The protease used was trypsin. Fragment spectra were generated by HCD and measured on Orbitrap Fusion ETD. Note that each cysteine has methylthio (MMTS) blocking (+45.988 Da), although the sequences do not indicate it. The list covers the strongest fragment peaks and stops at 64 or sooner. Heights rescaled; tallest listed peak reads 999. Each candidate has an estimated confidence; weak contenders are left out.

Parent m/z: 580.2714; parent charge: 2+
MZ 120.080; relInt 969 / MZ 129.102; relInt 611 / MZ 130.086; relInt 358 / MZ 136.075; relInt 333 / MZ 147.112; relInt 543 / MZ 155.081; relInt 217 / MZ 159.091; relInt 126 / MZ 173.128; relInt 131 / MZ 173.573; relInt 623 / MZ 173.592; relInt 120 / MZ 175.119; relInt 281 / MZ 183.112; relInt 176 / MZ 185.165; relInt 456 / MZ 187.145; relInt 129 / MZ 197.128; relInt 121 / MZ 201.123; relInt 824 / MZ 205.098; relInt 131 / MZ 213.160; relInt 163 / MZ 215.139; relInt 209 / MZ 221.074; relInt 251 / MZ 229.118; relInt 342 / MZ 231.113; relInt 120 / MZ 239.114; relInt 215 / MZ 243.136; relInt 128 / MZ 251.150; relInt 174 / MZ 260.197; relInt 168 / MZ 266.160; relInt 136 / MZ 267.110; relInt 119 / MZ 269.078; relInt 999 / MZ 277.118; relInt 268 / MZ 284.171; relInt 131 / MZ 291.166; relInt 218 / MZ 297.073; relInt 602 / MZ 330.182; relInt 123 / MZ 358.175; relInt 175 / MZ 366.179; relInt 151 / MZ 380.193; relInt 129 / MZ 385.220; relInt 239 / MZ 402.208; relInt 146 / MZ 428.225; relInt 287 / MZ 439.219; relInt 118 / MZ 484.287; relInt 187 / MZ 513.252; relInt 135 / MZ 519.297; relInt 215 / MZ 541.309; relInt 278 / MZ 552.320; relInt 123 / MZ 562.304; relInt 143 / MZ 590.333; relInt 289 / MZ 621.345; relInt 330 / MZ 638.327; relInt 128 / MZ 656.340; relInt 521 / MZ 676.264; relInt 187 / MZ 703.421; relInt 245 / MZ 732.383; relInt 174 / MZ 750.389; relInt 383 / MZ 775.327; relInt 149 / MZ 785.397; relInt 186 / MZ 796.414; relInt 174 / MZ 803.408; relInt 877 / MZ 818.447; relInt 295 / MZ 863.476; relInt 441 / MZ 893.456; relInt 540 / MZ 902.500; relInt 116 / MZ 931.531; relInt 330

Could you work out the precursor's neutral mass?
It is 1158.528 Da, since (m/z − 1.00728) × 2 gives that value.

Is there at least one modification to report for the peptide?
No, none to report.

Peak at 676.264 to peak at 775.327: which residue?
A residue mass of 99.068, that of valine (V), matches the observed gap of 99.063.

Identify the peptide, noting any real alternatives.
CFLEHVTHK (99%)

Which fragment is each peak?
120.080 → imm F
129.102 → y1-H2O
130.086 → y1-NH3
147.112 → y1
266.160 → y2-H2O
269.078 → a2
284.171 → y2
297.073 → b2
366.179 → EHV internal
380.193 → LEH internal
385.220 → y3
484.287 → y4
621.345 → y5
676.264 → b5
732.383 → y6-H2O
750.389 → y6
775.327 → b6
863.476 → y7